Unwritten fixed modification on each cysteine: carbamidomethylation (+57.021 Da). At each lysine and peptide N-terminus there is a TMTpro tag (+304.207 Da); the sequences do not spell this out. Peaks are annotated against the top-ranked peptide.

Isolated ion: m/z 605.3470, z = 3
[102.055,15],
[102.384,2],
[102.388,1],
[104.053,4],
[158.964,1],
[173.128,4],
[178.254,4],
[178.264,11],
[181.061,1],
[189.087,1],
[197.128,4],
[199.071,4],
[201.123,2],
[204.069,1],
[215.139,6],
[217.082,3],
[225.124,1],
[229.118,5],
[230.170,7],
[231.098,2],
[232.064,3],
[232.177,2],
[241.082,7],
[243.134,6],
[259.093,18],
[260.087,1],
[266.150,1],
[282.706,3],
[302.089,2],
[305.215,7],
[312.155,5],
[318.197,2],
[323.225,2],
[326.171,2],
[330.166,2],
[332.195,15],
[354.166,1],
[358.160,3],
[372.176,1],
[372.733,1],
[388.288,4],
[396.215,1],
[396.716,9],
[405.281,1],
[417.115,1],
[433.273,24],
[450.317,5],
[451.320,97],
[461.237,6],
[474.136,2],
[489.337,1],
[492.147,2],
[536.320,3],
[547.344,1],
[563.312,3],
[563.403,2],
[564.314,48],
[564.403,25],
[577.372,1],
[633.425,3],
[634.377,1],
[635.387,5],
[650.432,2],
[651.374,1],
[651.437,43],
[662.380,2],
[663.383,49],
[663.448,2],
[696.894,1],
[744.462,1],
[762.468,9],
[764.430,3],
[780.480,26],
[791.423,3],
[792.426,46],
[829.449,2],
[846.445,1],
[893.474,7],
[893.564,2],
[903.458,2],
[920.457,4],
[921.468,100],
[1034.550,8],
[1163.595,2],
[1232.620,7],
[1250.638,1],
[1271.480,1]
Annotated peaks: 102.055 = imm(E), 104.053 = imm(M), 173.128 = int SL-28, 189.087 = int ES-28, 199.071 = int ES-18, 201.123 = int SL, 215.139 = int EI-28, 217.082 = int ES, 225.124 = int EI-18, 229.118 = int VE, 231.098 = int EE-28, 241.082 = int EE-18, 243.134 = int EI, 259.093 = int EE, 282.706 = y2^2+, 305.215 = tag ion, 312.155 = int IES-18, 330.166 = int IES, 354.166 = int EEI-18, 358.160 = int VEE, 372.176 = int EEI, 405.281 = a1, 433.273 = b1, 451.320 = y1, 536.320 = a2, 564.314 = b2, 564.403 = y2, 633.425 = y3-18, 635.387 = a3, 651.437 = y3, 663.383 = b3, 762.468 = y4-18, 764.430 = a4, 780.480 = y4, 792.426 = b4, 893.474 = a5, 893.564 = y5, 903.458 = b5-18, 921.468 = b5, 1034.550 = b6, 1163.595 = b7, 1232.620 = b8-18, 1250.638 = b8
Candidates:
1. QMVEEIESLK, confident
Modifications: only the fixed ones
Molecular formula: C67[13C]14H138N14[15N]4O25S
Calculated monoisotopic mass: 1813.0152 Da
Mass error: +2.2 ppm
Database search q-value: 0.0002
Observed mass: 1813.019 Da
Order taken from the database: none

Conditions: Material from Mus musculus was analysed. Sample details: material: heart. The enzyme used for digestion was trypsin. How were the spectra acquired? On Orbitrap Fusion Lumos, using HCD.